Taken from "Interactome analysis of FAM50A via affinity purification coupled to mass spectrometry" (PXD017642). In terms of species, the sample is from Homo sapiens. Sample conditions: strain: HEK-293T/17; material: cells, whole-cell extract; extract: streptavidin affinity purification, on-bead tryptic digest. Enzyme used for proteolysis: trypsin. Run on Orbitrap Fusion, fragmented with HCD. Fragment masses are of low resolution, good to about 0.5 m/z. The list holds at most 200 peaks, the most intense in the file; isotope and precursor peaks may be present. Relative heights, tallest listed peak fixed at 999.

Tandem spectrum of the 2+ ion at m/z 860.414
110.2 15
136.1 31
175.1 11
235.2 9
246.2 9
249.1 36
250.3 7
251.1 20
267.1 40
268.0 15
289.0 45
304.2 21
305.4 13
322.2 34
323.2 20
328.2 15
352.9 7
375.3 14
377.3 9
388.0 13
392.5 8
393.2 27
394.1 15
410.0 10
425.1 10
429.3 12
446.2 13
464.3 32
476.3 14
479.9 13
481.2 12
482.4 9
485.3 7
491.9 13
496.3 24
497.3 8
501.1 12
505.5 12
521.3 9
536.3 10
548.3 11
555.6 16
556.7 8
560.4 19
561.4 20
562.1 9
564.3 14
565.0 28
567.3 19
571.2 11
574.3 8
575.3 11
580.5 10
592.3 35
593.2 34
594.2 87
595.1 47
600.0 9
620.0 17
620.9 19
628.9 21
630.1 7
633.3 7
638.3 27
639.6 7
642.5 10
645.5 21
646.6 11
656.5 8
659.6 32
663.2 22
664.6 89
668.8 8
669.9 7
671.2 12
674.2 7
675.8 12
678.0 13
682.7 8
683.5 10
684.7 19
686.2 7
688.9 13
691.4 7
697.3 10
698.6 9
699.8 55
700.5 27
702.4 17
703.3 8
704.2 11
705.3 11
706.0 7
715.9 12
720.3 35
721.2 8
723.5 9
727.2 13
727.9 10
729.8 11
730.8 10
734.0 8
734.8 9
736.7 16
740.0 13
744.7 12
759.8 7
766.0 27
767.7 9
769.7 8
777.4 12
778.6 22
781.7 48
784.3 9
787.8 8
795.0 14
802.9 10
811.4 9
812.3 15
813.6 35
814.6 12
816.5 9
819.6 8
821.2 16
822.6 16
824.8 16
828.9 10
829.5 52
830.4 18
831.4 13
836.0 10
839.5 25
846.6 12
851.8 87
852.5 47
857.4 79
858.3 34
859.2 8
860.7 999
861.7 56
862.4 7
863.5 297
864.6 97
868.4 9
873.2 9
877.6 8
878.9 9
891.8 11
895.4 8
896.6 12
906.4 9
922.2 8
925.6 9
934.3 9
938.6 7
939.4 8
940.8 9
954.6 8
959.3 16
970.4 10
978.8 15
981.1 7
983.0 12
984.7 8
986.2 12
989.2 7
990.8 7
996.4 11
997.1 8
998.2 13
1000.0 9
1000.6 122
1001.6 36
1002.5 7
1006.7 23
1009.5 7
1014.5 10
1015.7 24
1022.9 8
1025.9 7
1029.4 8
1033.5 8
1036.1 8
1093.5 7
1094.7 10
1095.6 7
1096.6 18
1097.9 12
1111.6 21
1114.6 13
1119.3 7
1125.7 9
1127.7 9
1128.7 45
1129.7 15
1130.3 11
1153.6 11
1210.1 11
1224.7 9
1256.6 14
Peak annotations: {"175.1": "y1+", "496.3": "y4+", "567.3": "y5+", "638.3": "y6+", "863.5": "y8+", "1000.6": "y9+", "1128.7": "y10+", "565.0": "y10++", "664.6": "y12++", "781.7": "y14++", "322.2": "b3+", "393.2": "b4+", "464.3": "b5+", "592.3": "b6+", "720.3": "b7+", "857.4": "b8+", "954.6": "b9+", "1153.6": "b11+", "1224.7": "b12+", "304.2": "b3-H2O+", "375.3": "b4-H2O+", "446.2": "b5-H2O+", "574.3": "b6-H2O+", "575.3": "b6-NH3+", "839.5": "b8-H2O+", "110.2": "immonium H", "136.1": "immonium Y", "497.3": "y4+ isotope", "721.2": "b7+ isotope", "858.3": "b8+ isotope", "864.6": "y8+ isotope", "1001.6": "y9+ isotope", "1129.7": "y10+ isotope"}
First choice: ASYAAQQHPQAAASYR
Match probability: 0.99
Modifications: none
Formula: C74H110N24O24
Monoisotopic mass: 1718.8125 Da
From protein: RNA-binding protein 14 (RBM14, Q96PK6)
Protein positions: 526-541
Observed mass: 1718.813 Da
Peptide ends: one end was not made by the enzyme
Residues whose order the peaks leave open: A1-S2, A13-Y15